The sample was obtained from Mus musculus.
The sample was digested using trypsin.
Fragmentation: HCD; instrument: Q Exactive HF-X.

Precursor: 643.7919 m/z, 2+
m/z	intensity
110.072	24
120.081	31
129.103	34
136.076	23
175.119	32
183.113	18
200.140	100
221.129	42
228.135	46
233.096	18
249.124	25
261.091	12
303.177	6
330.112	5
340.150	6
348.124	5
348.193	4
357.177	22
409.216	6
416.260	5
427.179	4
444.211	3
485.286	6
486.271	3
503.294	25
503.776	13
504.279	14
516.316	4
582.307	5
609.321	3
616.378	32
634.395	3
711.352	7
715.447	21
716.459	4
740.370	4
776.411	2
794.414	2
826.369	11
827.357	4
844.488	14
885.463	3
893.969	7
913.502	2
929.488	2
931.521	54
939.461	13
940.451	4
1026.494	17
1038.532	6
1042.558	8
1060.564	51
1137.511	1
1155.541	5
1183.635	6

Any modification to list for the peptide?
No reportable modification.

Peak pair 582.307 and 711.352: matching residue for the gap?
The match is glutamate (E): gap 129.045, residue mass 129.043.

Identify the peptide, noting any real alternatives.
1. MESIDEYIMR | near certain

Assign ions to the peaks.
imm. Y = 136.076, y(1) = 175.119, a(2) = 233.096, b(2) = 261.091, b(3)-H2O = 330.112, b(3) = 348.124, y(4) = 582.307, y(5) = 711.352, y(6) = 826.369, y(7) = 939.461, y(8) = 1026.494, y(9) = 1155.541
Likely interfering peptide: NLESEVLSLQR (2+, m/z 644.35): b(2) = 228.135, y(2) = 303.177, b(3) = 357.177, y(3) = 416.260, b(4) = 444.211, y(4) = 503.294, y(5) = 616.378, y(6) = 715.447, y(7) = 844.488, y(8) = 931.521, y(9) = 1060.564